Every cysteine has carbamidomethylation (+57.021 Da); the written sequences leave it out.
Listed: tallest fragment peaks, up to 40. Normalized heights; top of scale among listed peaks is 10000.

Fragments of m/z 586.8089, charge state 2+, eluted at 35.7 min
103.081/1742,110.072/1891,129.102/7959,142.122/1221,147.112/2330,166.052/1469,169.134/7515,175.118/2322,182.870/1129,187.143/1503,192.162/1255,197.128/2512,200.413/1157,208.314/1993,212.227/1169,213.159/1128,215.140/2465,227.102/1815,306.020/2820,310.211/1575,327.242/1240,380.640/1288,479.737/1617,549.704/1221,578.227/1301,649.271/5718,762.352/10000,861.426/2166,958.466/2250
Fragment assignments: y(1) 175.118; y(4) 578.227; y(5) 649.271; y(6) 762.352; y(7) 861.426; y(8) 958.466; y(8) 2+ 479.737; b(2) 215.140; b(2)-H2O 197.128; a(2) 187.143; internal VL 213.159; internal PVL 310.211
Best candidate: ITPVLACQDR (prob. 99%)
PTMs: only the fixed ones; Molecular formula: C49H85N15O16S; Monoisotopic mass: 1171.6019 Da; Mass error: +1.1 ppm; Bonds covered: 6 of 9; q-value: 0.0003; Precursor neutral mass: 1171.603 Da

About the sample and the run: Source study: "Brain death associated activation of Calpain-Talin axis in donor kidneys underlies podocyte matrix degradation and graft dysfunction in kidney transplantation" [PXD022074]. Sample species: Homo sapiens. Sample conditions: run type: fraction series; material: kidney cortex biopsy, pooled; fraction: gel slice 09. enzyme=trypsin. The spectra were recorded on Q Exactive HF.